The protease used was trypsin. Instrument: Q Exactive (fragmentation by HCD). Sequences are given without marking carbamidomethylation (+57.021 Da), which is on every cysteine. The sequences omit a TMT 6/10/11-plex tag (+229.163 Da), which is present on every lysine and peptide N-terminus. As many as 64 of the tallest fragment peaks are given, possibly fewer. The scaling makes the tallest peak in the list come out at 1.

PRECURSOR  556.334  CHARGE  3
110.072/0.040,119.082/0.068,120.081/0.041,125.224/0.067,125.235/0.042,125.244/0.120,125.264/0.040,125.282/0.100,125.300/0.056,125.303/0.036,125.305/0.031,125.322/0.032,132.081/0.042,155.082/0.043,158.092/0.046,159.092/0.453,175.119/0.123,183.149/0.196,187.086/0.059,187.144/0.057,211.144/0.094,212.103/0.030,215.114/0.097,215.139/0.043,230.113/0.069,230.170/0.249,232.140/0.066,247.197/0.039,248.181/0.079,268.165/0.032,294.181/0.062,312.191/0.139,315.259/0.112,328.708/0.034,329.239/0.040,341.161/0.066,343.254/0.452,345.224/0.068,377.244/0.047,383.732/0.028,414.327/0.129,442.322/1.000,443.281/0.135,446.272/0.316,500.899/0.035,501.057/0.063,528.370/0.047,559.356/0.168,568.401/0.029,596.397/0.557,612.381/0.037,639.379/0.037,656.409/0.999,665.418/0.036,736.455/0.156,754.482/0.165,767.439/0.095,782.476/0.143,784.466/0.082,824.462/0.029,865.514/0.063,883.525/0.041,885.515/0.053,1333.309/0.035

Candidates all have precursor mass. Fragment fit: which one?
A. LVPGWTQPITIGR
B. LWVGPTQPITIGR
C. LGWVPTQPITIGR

A
Matching the b and y ions to the spectrum gives 14 for A, 12 for B and 12 for C.

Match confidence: 99%
Explained peaks: [(442.322, "b2+"), (656.409, "y6+"), (596.397, "b4+"), (159.092, "imm W"), (343.254, "b1+"), (446.272, "y4+"), (230.170, "cleaved tag"), (183.149, "internal PI-CO"), (559.356, "y5+"), (754.482, "a5+"), (782.476, "b5+"), (312.191, "internal PIT"), (414.327, "a2+"), (175.119, "y1+"), (315.259, "a1+"), (215.114, "y2-NH3+"), (767.439, "y7-NH3+"), (211.144, "internal PI"), (784.466, "y7+"), (230.113, "internal TQ"), (345.224, "y3+"), (232.140, "y2+"), (341.161, "internal PGW"), (865.514, "b6-H2O+"), (294.181, "internal PIT-H2O"), (187.144, "internal IT-CO"), (885.515, "y8+"), (158.092, "y1-NH3+"), (155.082, "internal PG"), (215.139, "internal IT"), (883.525, "b6+"), (639.379, "y6-NH3+"), (328.708, "y6++"), (212.103, "internal TQ-H2O"), (568.401, "a4+"), (383.732, "y7-H2O++")]